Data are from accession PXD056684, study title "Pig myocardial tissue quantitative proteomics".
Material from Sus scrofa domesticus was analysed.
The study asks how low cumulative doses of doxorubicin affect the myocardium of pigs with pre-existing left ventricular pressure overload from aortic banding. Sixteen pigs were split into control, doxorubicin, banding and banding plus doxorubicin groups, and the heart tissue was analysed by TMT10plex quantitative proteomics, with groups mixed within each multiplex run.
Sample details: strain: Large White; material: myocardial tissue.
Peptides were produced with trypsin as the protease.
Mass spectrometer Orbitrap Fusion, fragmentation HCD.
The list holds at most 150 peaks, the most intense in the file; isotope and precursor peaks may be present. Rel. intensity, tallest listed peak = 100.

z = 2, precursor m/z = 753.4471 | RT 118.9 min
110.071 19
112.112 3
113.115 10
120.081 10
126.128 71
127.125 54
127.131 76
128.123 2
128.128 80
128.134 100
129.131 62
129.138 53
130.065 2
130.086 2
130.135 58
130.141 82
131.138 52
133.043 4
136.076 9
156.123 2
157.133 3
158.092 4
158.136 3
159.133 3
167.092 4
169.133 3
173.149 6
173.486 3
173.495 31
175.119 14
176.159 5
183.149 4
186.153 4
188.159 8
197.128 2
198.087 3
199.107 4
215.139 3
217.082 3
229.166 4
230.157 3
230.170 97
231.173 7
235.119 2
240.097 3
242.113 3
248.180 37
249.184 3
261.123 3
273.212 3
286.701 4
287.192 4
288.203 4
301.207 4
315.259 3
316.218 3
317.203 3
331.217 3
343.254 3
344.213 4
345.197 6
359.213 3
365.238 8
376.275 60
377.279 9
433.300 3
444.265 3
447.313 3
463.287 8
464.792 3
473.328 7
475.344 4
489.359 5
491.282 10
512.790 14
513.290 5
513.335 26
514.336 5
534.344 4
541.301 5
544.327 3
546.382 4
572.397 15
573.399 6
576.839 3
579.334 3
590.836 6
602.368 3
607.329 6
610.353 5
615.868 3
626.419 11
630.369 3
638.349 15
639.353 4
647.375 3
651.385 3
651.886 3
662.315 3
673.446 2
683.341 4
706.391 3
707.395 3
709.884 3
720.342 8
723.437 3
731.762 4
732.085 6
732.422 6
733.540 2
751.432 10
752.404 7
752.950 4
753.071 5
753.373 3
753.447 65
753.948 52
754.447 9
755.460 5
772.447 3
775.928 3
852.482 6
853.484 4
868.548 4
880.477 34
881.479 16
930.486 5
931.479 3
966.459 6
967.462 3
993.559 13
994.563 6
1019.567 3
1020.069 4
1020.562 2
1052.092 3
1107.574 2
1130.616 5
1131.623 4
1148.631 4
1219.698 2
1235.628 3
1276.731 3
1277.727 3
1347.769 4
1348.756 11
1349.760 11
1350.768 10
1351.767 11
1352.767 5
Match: [TMT6plex]-GGFFLEIHK[TMT6plex]
Confidence: 99%
Lower-ranked matches: none close
PTMs: a TMT 6/10/11-plex tag on the N-terminus and a TMT 6/10/11-plex tag on K9 | Calculated mass: 1504.8808 Da | Matched intensity: 70% | Cleavages seen: 8 of 8 | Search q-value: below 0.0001 | Neutral mass: 1504.880 Da
Peak assignments:
| m/z | ion |
|---|---|
| 110.071 | imm. H |
| 120.081 | imm. F |
| 126.128 | reporter |
| 127.125 | reporter |
| 127.131 | reporter |
| 128.123 | reporter |
| 128.128 | reporter |
| 128.134 | reporter |
| 129.131 | reporter |
| 129.138 | reporter |
| 130.135 | reporter |
| 130.141 | reporter |
| 131.138 | reporter |
| 230.170 | tag ion |
| 231.173 | tag ion iso1 |
| 287.192 | b1 |
| 316.218 | a2 |
| 344.213 | b2 |
| 376.275 | y1 |
| 377.279 | y1 iso1 |
| 463.287 | a3 |
| 491.282 | b3 |
| 513.335 | y2 |
| 514.336 | y2 iso1 |
| 610.353 | y8++ |
| 626.419 | y3 |
| 638.349 | b4 |
| 639.353 | b4 iso1 |
| 723.437 | a5 |
| 751.432 | b5 |
| 753.447 | prec++ |
| 753.948 | prec++ iso1 |
| 754.447 | prec++ iso2 |
| 755.460 | y4 |
| 852.482 | a6 |
| 853.484 | a6 iso1 |
| 868.548 | y5 |
| 880.477 | b6 |
| 881.479 | b6 iso1 |
| 993.559 | b7 |
| 994.563 | b7 iso1 |
| 1130.616 | b8 |
| 1131.623 | b8 iso1 |
| 1219.698 | y8 |